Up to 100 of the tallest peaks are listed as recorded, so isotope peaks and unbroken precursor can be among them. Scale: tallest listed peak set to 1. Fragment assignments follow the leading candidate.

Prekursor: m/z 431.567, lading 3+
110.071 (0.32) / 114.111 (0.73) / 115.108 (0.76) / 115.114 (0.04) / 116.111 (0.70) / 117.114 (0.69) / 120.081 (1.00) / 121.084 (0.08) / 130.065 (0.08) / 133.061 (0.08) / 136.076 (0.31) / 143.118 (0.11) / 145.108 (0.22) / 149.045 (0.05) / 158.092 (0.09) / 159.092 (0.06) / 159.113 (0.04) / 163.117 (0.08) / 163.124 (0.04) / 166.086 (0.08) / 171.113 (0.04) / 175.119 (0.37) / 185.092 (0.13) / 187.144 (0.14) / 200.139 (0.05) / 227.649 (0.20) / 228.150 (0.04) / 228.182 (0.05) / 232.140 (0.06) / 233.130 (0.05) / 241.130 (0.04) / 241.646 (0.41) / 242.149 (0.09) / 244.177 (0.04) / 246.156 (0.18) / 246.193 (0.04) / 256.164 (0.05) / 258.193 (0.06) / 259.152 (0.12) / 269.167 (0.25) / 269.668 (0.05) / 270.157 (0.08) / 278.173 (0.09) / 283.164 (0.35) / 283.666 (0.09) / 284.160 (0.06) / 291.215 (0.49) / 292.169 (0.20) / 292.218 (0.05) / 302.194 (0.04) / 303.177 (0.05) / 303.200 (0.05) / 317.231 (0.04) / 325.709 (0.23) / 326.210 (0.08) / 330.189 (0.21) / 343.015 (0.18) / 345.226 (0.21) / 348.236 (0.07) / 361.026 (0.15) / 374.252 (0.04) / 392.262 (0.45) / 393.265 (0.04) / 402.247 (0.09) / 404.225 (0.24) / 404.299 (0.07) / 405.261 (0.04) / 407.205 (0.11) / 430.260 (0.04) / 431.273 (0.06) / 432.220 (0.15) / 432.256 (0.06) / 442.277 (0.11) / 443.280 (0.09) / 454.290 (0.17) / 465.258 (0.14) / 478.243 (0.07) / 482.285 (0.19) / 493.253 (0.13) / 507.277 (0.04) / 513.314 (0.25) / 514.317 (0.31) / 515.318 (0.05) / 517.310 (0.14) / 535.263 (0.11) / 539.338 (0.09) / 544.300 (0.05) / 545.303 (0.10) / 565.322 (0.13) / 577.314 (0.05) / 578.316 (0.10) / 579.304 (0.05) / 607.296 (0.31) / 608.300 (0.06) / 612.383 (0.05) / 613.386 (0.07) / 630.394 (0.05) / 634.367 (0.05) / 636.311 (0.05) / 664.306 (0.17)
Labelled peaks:
291.215,y1
392.262,y2
259.152,b1
330.189,b2
493.253,b3
607.296,b4
374.252,y2-18
302.194,a2
465.258,a3
579.304,a4
120.081,F immonium
136.076,Y immonium
145.108,intact tag
114.111,reporter
115.108,reporter
115.114,reporter
116.111,reporter
117.114,reporter
121.084,F immonium 13C
292.218,y1 13C
393.265,y2 13C
608.300,b4 13C
Candidate: (+144.10)-NAYNFFTK(+144.10)
Certainty: secure
Chemical formula: C56[13C]6H89N13[15N]2O15
Cleavages seen: 6 of 7
Protein match: EF-hand calcium-binding domain-containing protein 3 (Efcab3, Q80X60)
Residues: 52-59
Taxon: Mus musculus
Measured neutral mass: 1291.679 Da
Residues whose order the peaks leave open: none

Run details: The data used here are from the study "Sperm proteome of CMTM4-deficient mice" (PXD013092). The material is from Mus musculus. Sample details: material: sperm; itraq mix: Cmtm4 knockout and wild type. Protease: trypsin. Note that the instrument was Q Exactive.